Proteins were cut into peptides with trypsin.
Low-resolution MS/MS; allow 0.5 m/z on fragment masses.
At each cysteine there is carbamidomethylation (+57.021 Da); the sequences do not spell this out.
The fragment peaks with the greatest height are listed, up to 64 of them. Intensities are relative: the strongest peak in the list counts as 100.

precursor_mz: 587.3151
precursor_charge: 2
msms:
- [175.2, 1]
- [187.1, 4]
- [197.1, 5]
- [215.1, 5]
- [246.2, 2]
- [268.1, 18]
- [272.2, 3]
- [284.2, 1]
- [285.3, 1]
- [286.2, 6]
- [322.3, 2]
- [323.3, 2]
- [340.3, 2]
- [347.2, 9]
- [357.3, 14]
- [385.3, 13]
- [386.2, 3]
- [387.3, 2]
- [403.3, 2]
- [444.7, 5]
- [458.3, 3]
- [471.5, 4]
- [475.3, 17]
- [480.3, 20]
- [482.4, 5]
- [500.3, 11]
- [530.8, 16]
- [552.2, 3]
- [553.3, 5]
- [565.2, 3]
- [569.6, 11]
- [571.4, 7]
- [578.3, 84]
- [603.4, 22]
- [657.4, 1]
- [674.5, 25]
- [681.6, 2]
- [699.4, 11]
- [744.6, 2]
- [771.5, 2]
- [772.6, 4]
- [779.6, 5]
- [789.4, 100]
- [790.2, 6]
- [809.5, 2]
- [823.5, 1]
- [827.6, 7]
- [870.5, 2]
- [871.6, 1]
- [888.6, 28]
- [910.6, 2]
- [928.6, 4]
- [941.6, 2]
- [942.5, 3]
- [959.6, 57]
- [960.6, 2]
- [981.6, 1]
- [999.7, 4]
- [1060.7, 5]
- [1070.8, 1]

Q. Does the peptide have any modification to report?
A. Modifications to report: none.

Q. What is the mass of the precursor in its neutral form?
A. Taking the proton mass 1.00728 off the m/z and then multiplying by 2 gives 1172.616 Da.

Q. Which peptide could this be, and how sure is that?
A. ITAVDAQQTAR
Confidence in the match: 0.99

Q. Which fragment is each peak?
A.
m/z 175.2: y_1
m/z 187.1: a_2
m/z 197.1: b_2-H2O
m/z 215.1: b_2
m/z 246.2: y_2
m/z 268.1: b_3-H2O
m/z 286.2: b_3
m/z 347.2: y_3
m/z 357.3: a_4
m/z 385.3: b_4
m/z 386.2: b_4 13C
m/z 444.7: y_8++
m/z 458.3: y_4-NH3
m/z 475.3: y_4
m/z 480.3: y_9++
m/z 482.4: b_5-H2O
m/z 500.3: b_5
m/z 530.8: y_10++
m/z 553.3: b_6-H2O
m/z 571.4: b_6
m/z 578.3: precursor-H2O++
m/z 603.4: y_5
m/z 674.5: y_6
m/z 699.4: b_7
m/z 771.5: y_7-H2O
m/z 789.4: y_7
m/z 809.5: b_8-H2O
m/z 827.6: b_8
m/z 888.6: y_8
m/z 928.6: b_9
m/z 942.5: y_9-NH3
m/z 959.6: y_9
m/z 960.6: y_9 13C
m/z 1060.7: y_10